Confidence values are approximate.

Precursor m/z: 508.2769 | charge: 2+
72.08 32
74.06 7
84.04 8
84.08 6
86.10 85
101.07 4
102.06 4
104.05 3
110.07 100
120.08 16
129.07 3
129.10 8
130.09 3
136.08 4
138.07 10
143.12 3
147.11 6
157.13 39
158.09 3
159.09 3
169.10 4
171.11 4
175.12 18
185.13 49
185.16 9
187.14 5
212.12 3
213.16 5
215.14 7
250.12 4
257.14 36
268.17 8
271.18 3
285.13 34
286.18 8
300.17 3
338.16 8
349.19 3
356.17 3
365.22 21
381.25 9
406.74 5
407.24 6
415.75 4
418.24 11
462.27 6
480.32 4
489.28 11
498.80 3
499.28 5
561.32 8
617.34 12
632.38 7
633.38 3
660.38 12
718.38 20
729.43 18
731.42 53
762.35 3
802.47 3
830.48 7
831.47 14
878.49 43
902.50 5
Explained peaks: 175.12 -> y1 | 660.38 -> y5 | 731.42 -> y6 | 878.49 -> y7 | 285.13 -> b2 | 356.17 -> b3 | 158.09 -> y1-NH3 | 271.18 -> y2-NH3 | 338.16 -> b3-H2O | 257.14 -> a2 | 143.12 -> internal-AV-CO | 171.11 -> internal-AV | 72.08 -> imm(V) | 86.10 -> imm(L/I) | 110.07 -> imm(H) | 120.08 -> imm(F) | 159.09 -> imm(W)
Best candidate: HFAVSWLR
Confidence: 0.99
Calculated mass: 1014.5399 Da | Precursor error: -0.7 ppm | Source protein: ParB-like partition protein (Pden_5036, A1BC52) | Taxon: Paracoccus denitrificans | Measured neutral mass: 1014.539 Da | Residues whose order the peaks leave open: V4-L7

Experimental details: The sample is from Paracoccus denitrificans SD1. The sample: material: cells. Enzyme: trypsin. MS/MS on Orbitrap Exploris 480, fragmentation by HCD.